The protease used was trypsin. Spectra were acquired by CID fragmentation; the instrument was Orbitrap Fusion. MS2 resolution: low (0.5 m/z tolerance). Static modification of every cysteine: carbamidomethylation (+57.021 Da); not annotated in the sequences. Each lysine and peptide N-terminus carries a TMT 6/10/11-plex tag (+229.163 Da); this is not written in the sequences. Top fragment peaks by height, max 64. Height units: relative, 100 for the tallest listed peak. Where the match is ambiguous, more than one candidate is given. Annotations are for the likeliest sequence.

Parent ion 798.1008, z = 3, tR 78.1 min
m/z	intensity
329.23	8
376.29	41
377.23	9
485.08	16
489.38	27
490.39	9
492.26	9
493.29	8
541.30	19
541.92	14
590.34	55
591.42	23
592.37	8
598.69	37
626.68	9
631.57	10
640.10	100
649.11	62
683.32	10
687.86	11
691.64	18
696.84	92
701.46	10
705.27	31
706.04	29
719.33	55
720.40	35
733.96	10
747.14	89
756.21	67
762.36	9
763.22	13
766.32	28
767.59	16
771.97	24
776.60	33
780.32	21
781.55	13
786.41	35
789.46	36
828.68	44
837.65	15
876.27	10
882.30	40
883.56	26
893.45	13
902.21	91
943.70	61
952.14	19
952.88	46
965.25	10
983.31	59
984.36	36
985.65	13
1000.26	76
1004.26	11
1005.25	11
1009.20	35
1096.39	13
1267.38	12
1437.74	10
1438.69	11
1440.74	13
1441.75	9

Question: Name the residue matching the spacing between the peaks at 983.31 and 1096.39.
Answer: The two peaks differ by 113.08; this matches leucine or isoleucine (L/I), residue mass 113.08.

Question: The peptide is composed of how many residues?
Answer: Residue count: 17.

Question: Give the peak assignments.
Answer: 902.21 -> b14(2+), 756.21 -> b12(2+), 649.11 -> b10(2+), 983.31 -> y6, 719.33 -> y4, 590.34 -> y3, 952.88 -> b15(2+), 376.29 -> y1, 882.30 -> y5, 598.69 -> b9(2+), 984.36 -> y6 iso1, 1009.20 -> b16(2+), 705.27 -> b11(2+), 489.38 -> y2, 591.42 -> y3 iso1, 541.30 -> b3 or b8(2+), 837.65 -> b13(2+), 1096.39 -> y7, 701.46 -> y4-H2O, 492.26 -> y6(2+), 377.23 -> y1 iso1, 490.39 -> y2 iso1

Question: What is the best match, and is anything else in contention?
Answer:
1. HSSGQQNLNTITYETLK, probability 0.99

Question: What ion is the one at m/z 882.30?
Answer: The peak at m/z 882.30 is y5: the last 5 residues (YETLK), charge 1+.